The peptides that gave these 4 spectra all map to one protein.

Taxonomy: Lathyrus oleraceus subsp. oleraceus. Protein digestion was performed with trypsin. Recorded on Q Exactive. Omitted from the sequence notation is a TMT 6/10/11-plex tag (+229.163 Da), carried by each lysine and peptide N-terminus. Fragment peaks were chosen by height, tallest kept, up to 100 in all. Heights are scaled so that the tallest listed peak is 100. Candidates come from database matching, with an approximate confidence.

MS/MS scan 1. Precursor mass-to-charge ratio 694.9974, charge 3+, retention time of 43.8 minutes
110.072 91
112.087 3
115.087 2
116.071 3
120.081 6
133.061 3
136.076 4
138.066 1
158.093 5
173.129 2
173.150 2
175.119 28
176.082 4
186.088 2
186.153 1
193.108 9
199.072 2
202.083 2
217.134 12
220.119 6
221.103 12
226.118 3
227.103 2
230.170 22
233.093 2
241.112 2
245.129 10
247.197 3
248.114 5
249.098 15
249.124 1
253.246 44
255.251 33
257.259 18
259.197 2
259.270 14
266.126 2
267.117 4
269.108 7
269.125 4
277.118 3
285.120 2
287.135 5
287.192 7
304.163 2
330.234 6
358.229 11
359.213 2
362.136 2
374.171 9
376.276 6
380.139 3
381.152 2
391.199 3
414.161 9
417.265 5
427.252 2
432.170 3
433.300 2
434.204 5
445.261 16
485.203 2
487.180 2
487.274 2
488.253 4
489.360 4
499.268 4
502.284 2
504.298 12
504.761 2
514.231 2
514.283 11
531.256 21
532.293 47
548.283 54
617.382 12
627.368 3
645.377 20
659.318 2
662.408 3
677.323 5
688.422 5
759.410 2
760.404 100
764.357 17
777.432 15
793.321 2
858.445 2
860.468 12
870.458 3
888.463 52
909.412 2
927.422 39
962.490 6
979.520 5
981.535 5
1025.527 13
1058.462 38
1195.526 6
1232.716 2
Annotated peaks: y1 at 175.119; y2 at 304.163; y3^2+ at 226.118; y4 at 548.283; y5 at 677.323; y6 at 764.357; y7 at 927.422; y8 at 1058.462; y9 at 1195.526; b1 at 287.192; b2 at 358.229; b3 at 445.261; b4 at 532.293; b5 at 645.377; b6 at 760.404; b7 at 888.463; b8 at 1025.527; y1-NH3 at 158.093; y2-NH3 at 287.135; y3-NH3 at 434.204; y4-NH3 at 531.256; y5-H2O at 659.318; y6-NH3^2+ at 374.171; y7-H2O at 909.412; b3-H2O at 427.252; b4-H2O at 514.283; b5-H2O at 627.368; b7-H2O at 870.458; a1 at 259.197; a2 at 330.234; a3 at 417.265; a4 at 504.298; a5 at 617.382; a7 at 860.468; internal-PF-CO at 217.134; internal-EP at 227.103; internal-HM-CO at 241.112; internal-PF at 245.129; internal-FE-CO at 249.124; internal-QH at 266.126; internal-HM at 269.108; internal-FE at 277.118; internal-DQH at 381.152; internal-HMY at 432.170; imm H at 110.072; imm R-NH3 at 112.087; imm F at 120.081; imm Y at 136.076; whole tag at 230.170
First choice: GASSIDQHMYSEPFER (0.99)

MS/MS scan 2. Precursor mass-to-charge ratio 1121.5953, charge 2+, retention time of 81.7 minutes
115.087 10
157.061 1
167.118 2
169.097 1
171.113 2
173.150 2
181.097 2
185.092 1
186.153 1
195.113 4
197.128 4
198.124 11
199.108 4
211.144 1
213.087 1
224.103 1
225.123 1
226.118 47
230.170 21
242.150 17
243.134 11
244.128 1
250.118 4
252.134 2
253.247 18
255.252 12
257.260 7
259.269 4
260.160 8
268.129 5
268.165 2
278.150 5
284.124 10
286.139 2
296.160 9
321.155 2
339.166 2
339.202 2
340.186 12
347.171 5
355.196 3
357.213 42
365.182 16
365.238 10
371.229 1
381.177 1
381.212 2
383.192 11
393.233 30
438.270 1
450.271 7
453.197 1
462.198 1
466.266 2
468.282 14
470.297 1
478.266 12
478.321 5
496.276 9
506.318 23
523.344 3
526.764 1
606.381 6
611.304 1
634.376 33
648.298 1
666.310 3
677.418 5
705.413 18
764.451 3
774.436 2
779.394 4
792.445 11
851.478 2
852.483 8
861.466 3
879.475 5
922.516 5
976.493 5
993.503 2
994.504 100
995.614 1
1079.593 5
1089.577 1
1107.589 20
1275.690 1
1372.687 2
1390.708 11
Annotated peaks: y2 at 260.160; y3 at 357.213; y4 at 470.297; y8 at 852.483; b1 at 393.233; b2 at 506.318; b3 at 634.376; b4 at 705.413; b5 at 792.445; b6 at 879.475; b7 at 994.504; b8 at 1107.589; b11 at 1390.708; y2-H2O at 242.150; y2-NH3 at 243.134; y3-H2O at 339.202; y3-NH3 at 340.186; b5-H2O at 774.436; b6-H2O at 861.466; b7-H2O at 976.493; b8-H2O at 1089.577; b11-H2O at 1372.687; a1 at 365.238; a2 at 478.321; a3 at 606.381; a4 at 677.418; a5 at 764.451; a6 at 851.478; a8 at 1079.593; internal-PP-CO at 167.118; internal-PA at 169.097; internal-PT-CO at 171.113; internal-PT-H2O at 181.097; internal-DP-CO at 185.092; internal-PP at 195.113; internal-PQ-CO at 198.124; internal-PT at 199.108; internal-IP at 211.144; internal-DP at 213.087; internal-PQ at 226.118; internal-PTS-H2O at 268.129; internal-PPT-H2O at 278.150; internal-PAD at 284.124; internal-PTS at 286.139; internal-PPT at 296.160; internal-PADP at 381.177; internal-PPTS at 383.192; internal-PPTSL at 496.276; whole tag at 230.170
First choice: YLQASSDIPADPPTSLPQI (0.99)

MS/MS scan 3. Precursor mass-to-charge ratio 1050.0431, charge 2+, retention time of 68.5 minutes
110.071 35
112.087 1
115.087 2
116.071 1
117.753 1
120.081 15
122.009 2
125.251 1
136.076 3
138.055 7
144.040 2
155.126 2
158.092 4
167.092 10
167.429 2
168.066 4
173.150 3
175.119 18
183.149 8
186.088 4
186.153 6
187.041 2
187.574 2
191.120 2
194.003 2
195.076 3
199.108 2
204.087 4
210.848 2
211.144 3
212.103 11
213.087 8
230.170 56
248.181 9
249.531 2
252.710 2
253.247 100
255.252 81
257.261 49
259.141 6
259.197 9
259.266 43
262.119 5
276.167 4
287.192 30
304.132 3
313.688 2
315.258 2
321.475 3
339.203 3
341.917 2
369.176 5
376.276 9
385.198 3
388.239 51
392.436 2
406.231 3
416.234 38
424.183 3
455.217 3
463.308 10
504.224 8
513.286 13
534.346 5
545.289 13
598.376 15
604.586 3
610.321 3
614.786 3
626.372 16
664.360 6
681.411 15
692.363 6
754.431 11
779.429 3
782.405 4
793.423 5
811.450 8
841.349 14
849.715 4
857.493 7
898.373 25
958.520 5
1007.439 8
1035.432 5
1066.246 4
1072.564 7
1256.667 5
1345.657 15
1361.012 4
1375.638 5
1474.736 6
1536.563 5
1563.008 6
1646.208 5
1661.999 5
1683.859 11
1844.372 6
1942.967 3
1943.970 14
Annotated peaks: y1 at 175.119; y2 at 276.167; y7 at 793.423; y12 at 1345.657; y15 at 1683.859; b1 at 287.192; b2 at 416.234; b3 at 513.286; b4 at 626.372; b5 at 754.431; b6 at 811.450; b7 at 958.520; b8 at 1072.564; y1-NH3 at 158.092; y2-NH3 at 259.141; a1 at 259.197; a2 at 388.239; a4 at 598.376; internal-TAM at 304.132; internal-PIQ at 339.203; imm R-NH3 at 112.087; imm F at 120.081; whole tag at 230.170
First choice: GEPIQGFNFSTTAMITR (0.99)

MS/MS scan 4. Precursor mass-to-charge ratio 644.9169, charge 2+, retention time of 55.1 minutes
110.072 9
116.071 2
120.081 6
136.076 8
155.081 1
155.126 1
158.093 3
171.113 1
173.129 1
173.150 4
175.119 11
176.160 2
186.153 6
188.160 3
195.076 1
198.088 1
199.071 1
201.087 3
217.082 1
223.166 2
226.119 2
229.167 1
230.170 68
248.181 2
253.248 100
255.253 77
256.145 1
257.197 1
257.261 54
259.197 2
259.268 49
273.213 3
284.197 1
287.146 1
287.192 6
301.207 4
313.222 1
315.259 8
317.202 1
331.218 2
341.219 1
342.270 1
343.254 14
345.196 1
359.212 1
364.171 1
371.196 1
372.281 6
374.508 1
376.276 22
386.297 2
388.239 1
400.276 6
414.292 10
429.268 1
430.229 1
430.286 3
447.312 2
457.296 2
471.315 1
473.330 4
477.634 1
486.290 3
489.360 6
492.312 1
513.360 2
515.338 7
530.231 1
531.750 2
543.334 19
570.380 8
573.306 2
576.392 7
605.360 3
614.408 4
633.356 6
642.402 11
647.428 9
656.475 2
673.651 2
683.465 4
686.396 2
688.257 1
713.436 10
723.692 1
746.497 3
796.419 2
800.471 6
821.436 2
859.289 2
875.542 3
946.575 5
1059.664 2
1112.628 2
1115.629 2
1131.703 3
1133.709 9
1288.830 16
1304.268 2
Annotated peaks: y1 at 376.276; y2 at 489.360; y3 at 576.392; y4 at 647.428; y5 at 746.497; y6 at 875.542; y7 at 946.575; b1 at 343.254; b2 at 414.292; b3 at 543.334; b4 at 642.402; b5 at 713.436; b6 at 800.471; y6-H2O^2+ at 429.268; a1 at 315.259; a2 at 386.297; a3 at 515.338; a4 at 614.408; precursor at 1288.830; whole tag at 230.170
First choice: LAEVASLK (0.99)

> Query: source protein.
Glucose-6-phosphate isomerase (KIW84_011990, A0A9D5BGD5, Pisum sativum).

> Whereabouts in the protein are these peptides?
LAEVASLK (68-75), GASSIDQHMYSEPFER (301-316), GEPIQGFNFSTTAMITR (543-559), YLQASSDIPADPPTSLPQI (560-578).

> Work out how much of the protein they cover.
The coverage comes to 60 of 578 residues, or 10%.